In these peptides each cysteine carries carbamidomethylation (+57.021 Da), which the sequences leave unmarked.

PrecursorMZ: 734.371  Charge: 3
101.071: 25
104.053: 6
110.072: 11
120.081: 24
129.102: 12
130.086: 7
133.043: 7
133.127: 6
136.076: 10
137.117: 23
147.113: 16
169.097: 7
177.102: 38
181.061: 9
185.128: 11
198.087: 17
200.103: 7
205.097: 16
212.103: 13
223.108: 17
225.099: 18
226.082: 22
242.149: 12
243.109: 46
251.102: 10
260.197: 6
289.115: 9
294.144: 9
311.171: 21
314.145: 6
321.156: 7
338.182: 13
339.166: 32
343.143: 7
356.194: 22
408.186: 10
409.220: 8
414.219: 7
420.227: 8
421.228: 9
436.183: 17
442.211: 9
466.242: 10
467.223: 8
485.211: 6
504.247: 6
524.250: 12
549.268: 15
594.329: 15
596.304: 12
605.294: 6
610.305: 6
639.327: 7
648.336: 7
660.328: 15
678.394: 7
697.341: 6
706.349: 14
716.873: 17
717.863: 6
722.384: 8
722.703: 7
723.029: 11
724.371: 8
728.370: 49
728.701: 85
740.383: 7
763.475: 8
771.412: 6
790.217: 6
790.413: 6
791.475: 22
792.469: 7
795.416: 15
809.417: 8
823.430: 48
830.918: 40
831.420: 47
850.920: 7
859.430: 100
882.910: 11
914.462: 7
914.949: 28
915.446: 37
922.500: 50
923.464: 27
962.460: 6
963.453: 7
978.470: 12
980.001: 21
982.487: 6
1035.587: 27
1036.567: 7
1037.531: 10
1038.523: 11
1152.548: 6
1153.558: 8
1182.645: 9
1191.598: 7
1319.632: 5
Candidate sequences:
1. QNLQGPMLQGRPGFQECIK [confident, 99%]
Chemical formula: C94H153N29O28S2; Theoretical neutral mass: 2200.0881 Da; Share of listed intensity explained: 57%; From protein: Integrin alpha-L (ITGAL, P20701); Species: Homo sapiens; Neutral mass: 2200.091 Da
Annotated peaks: 859.430 y15 2+, 728.701 parent-NH3 3+, 728.370 parent-H2O 3+, 831.420 y14 2+ 13C, 243.109 b2, 830.918 y14 2+, 177.102 internal GF-CO, 915.446 y16-NH3 2+ 13C, 339.166 y5 2+, 914.949 y16-NH3 2+, 923.464 y16 2+, 101.071 a1, 120.081 imm(F), 356.194 b3, 226.082 b2-NH3, 980.001 y17 2+, 225.099 b2-H2O, 716.873 y12 2+, 147.113 y1, 205.097 internal GF, 660.328 y11 2+, 549.268 y4, 338.182 b3-H2O, 978.470 y8, 129.102 y1-H2O, 524.250 b5-NH3, 242.149 internal LQ, 596.304 y10 2+, 466.242 b4-H2O, 467.223 b4-NH3, 420.227 y3, 850.920 y15-NH3 2+, 1191.598 y10, 133.043 imm(C(cam)), 130.086 y1-NH3, 914.462 y16-H2O 2+, 104.053 imm(M), 962.460 b17-H2O 2+, 260.197 y2, 1319.632 y11

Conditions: Biological source: Homo sapiens. Sample details: extract: whole proteome; method: triplex SILAC (light/medium/heavy), basic reversed-phase fractionation, Q Exactive; silac mix: light DMSO, medium lenalidomide 1 uM, heavy lenalidomide 10 uM; fraction: 08. Proteins were digested with trypsin. Note that fragmentation was by HCD.